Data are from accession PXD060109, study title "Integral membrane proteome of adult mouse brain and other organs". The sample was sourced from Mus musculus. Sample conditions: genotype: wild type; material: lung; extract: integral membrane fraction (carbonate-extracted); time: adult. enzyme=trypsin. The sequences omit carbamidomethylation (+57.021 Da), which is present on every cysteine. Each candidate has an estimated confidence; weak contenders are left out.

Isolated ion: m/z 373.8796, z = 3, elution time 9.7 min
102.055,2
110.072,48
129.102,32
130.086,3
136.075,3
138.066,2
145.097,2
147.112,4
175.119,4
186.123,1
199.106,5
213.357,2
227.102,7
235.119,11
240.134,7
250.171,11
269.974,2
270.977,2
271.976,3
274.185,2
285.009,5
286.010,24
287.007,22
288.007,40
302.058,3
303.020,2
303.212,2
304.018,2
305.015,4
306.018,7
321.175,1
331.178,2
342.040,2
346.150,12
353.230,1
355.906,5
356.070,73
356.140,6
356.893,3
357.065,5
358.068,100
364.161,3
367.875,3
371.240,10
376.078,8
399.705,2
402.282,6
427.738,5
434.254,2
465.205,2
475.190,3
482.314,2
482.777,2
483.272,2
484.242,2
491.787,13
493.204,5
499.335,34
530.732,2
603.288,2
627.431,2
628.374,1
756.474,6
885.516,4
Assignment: HPEEKPVRK (prob. 99%)
PTMs: none
Formula: C49H82N16O14
Calculated mass: 1118.6196 Da
Mass error: -2.4 ppm
Explained intensity: 36%
Measured neutral mass: 1118.617 Da
Order not shown by the fragments: none
Assignments:
102.055,2 = imm(E)
110.072,48 = imm(H)
129.102,32 = y1-H2O
130.086,3 = y1-NH3
136.075,3 = unknown
138.066,2 = unknown
145.097,2 = unknown
147.112,4 = y1
175.119,4 = unknown
186.123,1 = unknown
199.106,5 = unknown
213.357,2 = unknown
227.102,7 = unknown
235.119,11 = b2
240.134,7 = unknown
250.171,11 = y4++
269.974,2 = unknown
270.977,2 = unknown
271.976,3 = unknown
274.185,2 = unknown
285.009,5 = unknown
286.010,24 = unknown
287.007,22 = unknown
288.007,40 = unknown
302.058,3 = unknown
303.020,2 = unknown
303.212,2 = y2
304.018,2 = unknown
305.015,4 = unknown
306.018,7 = unknown
321.175,1 = unknown
331.178,2 = unknown
342.040,2 = unknown
346.150,12 = b3-H2O
353.230,1 = int(PVR)
355.906,5 = unknown
356.070,73 = unknown
356.140,6 = unknown
356.893,3 = unknown
357.065,5 = unknown
358.068,100 = unknown
364.161,3 = b3
367.875,3 = precursor-H2O+++
371.240,10 = unknown
376.078,8 = unknown
399.705,2 = unknown
402.282,6 = y3
427.738,5 = unknown
434.254,2 = y7-H2O++
465.205,2 = unknown
475.190,3 = b4-H2O
482.314,2 = unknown
482.777,2 = y8-H2O++
483.272,2 = y8-NH3++
484.242,2 = int(PEEK)
491.787,13 = y8++
493.204,5 = b4
499.335,34 = y4
530.732,2 = unknown
603.288,2 = b5-H2O
627.431,2 = y5
628.374,1 = unknown
756.474,6 = y6
885.516,4 = y7